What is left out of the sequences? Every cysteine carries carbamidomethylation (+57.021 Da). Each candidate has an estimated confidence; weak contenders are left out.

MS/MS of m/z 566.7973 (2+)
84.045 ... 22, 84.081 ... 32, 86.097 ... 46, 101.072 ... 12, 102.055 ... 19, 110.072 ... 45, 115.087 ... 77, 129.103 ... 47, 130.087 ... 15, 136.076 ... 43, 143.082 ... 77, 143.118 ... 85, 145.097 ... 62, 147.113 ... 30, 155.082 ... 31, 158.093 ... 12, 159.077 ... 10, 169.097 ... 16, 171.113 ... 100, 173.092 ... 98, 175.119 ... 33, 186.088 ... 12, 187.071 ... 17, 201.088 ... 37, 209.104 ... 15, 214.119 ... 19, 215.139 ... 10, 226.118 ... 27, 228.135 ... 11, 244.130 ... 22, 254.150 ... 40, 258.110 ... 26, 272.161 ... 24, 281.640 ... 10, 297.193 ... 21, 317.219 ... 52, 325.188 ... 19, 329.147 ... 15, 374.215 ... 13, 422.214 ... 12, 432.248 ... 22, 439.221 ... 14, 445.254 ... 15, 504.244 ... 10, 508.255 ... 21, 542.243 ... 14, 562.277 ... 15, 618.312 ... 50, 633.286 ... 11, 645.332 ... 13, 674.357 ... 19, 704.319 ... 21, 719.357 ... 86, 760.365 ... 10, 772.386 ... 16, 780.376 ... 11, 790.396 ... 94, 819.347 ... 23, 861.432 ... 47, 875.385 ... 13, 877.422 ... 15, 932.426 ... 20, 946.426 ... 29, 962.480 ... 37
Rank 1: VATAATGEDGLK, 0.99
Error: +2.5 ppm | Share of listed intensity explained: 69% | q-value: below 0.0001 | Protein: Two-component system response regulator AfsQ1 (afsQ1, A0ABY6IHY3) | Position in protein: 28-39 | Measured neutral mass: 1131.580 Da
Marked peaks: 84.05 (E-H2O immonium), 84.08 (K-NH3 immonium), 86.10 (L/I immonium), 102.06 (E immonium), 115.09 (int AA-CO), 129.10 (y1-H2O), 130.09 (y1-NH3), 143.08 (int AA), 143.12 (a2), 145.10 (int AT-CO), 147.11 (y1), 155.08 (int AT-H2O), 159.08 (int TG), 171.11 (b2), 173.09 (int AT), 187.07 (int GE), 226.12 (int ATA-H2O), 244.13 (int ATA), 254.15 (b3-H2O), 272.16 (b3), 317.22 (y3), 325.19 (b4-H2O), 422.21 (y9-H2O 2+), 432.25 (y4), 508.26 (y11-H2O 2+), 618.31 (y6), 719.36 (y7), 772.39 (y8-H2O), 790.40 (y8), 861.43 (y9), 962.48 (y10)
Probable co-eluting peptide: AELDAEEEAR, charge 2, m/z 566.76; its peaks: 175.12 (y1), 201.09 (b2), 504.24 (y4), 633.29 (y5), 704.32 (y6), 819.35 (y7)

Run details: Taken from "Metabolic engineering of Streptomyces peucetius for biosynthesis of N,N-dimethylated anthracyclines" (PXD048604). The sample analysed here came from Streptomyces peucetius subsp. caesius. Protein cleavage by trypsin. Data were collected with HCD fragmentation on Q Exactive HF.